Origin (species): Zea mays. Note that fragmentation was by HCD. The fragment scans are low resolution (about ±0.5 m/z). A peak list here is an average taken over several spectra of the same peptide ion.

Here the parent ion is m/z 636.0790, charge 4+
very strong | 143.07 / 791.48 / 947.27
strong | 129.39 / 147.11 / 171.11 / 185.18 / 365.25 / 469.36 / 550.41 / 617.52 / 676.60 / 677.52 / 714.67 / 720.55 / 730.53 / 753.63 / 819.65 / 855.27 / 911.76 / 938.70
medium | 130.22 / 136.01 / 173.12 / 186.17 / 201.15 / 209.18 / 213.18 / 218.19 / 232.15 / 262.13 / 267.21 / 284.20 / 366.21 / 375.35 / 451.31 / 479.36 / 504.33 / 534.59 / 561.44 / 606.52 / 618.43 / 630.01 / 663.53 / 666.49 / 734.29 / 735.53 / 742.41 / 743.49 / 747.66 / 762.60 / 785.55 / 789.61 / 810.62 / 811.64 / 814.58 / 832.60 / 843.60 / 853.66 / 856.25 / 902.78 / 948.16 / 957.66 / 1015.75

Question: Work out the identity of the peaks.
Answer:
791.48 → y22(3+)
143.07 → a2
947.27 → y18(2+)
677.52 → y19(3+)
911.76 → y17(2+)
855.27 → y16(2+)
753.63 → y21(3+) or y14-H2O(2+)
938.70 → b18(2+)
171.11 → b2
676.60 → y12(2+)
720.55 → b7 or y20(3+)
365.25 → y3
147.11 → y1
819.65 → y15(2+)
762.60 → y14(2+)
218.19 → y2
1015.75 → y19(2+)
666.49 → y6
201.15 → y2-NH3
734.29 → y13(2+)
284.20 → b3

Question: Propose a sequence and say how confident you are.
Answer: AVLVEHALANGDAERDVDTSIFAK
Posterior probability: 0.99

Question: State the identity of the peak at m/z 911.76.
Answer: That peak, m/z 911.76, is y17(2+): the last 17 residues (LANGDAERDVDTSIFAK), charge 2+.

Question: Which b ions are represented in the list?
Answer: b2, b3 and b18.

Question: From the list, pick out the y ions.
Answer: y1, y2, y3, y6, y12, y13, y14, y15, y16, y17, y18, y19 and y22.